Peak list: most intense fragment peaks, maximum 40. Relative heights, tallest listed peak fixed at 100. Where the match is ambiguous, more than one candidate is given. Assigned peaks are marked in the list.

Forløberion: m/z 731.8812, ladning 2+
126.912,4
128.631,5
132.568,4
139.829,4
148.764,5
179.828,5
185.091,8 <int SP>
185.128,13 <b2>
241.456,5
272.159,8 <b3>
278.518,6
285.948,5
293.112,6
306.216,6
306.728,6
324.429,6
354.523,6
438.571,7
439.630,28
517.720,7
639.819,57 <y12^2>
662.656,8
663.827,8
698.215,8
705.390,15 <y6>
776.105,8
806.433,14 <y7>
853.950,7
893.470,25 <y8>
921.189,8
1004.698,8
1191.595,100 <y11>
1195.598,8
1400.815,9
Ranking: {"ALSPSNSTPNFSLK": "good"}
Mods: none
Backbone bonds with an ion: 5 of 13
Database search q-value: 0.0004
Precursor neutral mass: 1461.748 Da
Order not fixed by the main ion series: A1-L2, P4-N6, P9-K14

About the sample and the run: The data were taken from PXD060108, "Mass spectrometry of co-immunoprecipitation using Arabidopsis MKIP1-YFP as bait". The sample analysed here came from Arabidopsis thaliana. Conditions of this sample: strain: Col-0; extract: anti-YFP co-immunoprecipitate. The enzyme used for digestion was trypsin. The mass spectrometer used for acquisition was Q Exactive. These are deconvoluted peaks, so an ion of higher charge, the precursor included, can appear at its 1+ m/z.